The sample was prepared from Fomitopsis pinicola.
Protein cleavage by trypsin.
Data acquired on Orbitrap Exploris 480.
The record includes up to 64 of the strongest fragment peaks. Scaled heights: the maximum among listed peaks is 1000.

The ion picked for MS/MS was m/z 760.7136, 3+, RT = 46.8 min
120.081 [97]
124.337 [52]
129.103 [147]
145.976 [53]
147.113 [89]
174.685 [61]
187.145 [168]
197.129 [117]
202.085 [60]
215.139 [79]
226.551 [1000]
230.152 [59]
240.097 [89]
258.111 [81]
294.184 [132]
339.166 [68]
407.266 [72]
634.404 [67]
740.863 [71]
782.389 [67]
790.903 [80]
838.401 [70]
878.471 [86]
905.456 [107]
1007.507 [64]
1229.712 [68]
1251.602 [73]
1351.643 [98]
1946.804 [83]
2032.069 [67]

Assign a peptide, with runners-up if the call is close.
{"LTEQVETKTNEEDEQVLFK": "99%"}

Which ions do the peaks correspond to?
147.113 y1, 294.184 y2, 407.266 y3, 634.404 y5, 878.471 y7, 1007.507 y8, 1351.643 y11, 790.903 y13++, 215.139 b2, 129.103 y1-H2O, 782.389 y13-NH3++, 197.129 b2-H2O, 187.145 a2, 120.081 imm. F

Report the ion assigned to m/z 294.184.
Ion: y2. m/z: 294.184. Corresponds to the last 2 residues (FK), charge 1+.

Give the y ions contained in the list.
y1, y2, y3, y5, y7, y8, y11 and y13.

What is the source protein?
RanBD1 domain-containing protein (FOMPIDRAFT_1026500, S8F3M4, Fomitopsis schrenkii), residues 25 to 43.